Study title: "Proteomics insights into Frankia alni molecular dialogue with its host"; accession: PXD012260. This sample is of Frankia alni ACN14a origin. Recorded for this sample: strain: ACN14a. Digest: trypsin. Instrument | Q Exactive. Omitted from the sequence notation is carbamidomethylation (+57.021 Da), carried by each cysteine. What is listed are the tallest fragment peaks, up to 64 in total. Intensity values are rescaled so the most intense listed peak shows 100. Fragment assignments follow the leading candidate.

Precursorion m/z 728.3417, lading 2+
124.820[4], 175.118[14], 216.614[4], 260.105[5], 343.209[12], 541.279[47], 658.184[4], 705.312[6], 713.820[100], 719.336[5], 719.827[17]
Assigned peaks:
y10(2+) 541.279
p-17(2+) 719.827
y1 175.118
y3 343.209
p-18(2+) 719.336
b2 260.105
Possible sequences:
1. MQDSTAGHERPAR (fairly confident)
Error: +0.3 ppm
Bonds covered: 4 of 12
Protein: Methylenetetrahydrofolate reductase (FRAAL3686, Q0RJI3)
Order not shown by the fragments: M1-Q2, S4-R10, P11-A12